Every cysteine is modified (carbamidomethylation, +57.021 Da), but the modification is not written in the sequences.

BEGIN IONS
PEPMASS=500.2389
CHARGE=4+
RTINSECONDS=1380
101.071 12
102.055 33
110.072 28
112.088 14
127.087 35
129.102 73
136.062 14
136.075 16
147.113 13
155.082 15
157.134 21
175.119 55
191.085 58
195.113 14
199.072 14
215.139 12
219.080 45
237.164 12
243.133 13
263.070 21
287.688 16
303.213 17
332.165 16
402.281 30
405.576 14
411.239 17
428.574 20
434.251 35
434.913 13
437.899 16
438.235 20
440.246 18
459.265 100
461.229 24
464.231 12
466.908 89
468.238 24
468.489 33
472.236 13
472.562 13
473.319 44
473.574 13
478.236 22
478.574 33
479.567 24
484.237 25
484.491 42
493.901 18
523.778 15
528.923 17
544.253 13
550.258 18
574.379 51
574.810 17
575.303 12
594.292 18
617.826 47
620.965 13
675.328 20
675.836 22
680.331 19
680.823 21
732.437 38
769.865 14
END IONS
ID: M(ox)ALEGKDDNEM(ox)GTTAVRK, very high
PTMs: oxidation on M1 and oxidation on M11
Molecular formula: C79H136N24O32S2
Calculated monoisotopic mass: 1996.9194 Da
Error: +3.5 ppm
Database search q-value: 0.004
Stretches of unproven order: M1-A2, E4-M11, G12-T13
Ions assigned: {"129.102": "y1-H2O", "191.085": "a2", "219.080": "b2", "473.319": "y4", "484.491": "precursor-CH4SO⁴⁺ iso1", "732.437": "y7", "102.055": "immonium E", "402.281": "y3", "484.237": "precursor-CH4SO⁴⁺", "303.213": "y2", "332.165": "b3", "287.688": "y5²⁺", "155.082": "b2-CH4SO", "112.088": "immonium R-NH3", "147.113": "y1", "237.164": "y4²⁺"}

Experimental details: Protein digestion was performed with trypsin. Instrument used: Q Exactive. Fragmentation used: HCD.